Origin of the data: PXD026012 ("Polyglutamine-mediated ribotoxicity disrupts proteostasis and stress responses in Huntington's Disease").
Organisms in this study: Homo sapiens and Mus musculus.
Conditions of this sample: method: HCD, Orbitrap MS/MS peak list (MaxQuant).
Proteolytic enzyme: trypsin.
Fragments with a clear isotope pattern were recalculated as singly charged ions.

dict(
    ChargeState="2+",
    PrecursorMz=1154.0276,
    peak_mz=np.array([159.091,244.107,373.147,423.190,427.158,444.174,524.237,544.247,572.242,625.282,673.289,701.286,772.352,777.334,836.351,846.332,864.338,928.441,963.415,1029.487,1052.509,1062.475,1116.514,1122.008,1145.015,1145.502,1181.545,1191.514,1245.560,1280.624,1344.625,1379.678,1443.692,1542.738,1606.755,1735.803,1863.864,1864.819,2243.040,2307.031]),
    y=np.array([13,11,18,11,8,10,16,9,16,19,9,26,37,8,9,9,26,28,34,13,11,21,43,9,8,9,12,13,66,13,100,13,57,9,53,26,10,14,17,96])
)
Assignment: WGEAGAEYVVESTGVFTTM(+15.99)EK [99%]
Mods: oxidation on M19; Formula: C102H151N23O36S; Theoretical neutral mass: 2306.0413 Da; Precursor mass error: -0.3 ppm; Share of listed intensity explained: 88%; Precursor neutral mass: 2306.041 Da
Annotation:
159.091,imm W
244.107,b2
373.147,b3
423.190,y3
524.237,y4
544.247,a6
572.242,b6
625.282,y5
673.289,a7
701.286,b7
772.352,y6
836.351,a8
846.332,b8-18
864.338,b8
928.441,y8
963.415,b9
1029.487,y9
1062.475,b10
1116.514,y10
1145.015,parent-18(2+)
1145.502,parent-17(2+)
1191.514,b11
1245.560,y11
1280.624,y12-64
1344.625,y12
1443.692,y13
1606.755,y14
1735.803,y15
1863.864,y17
2307.031,parent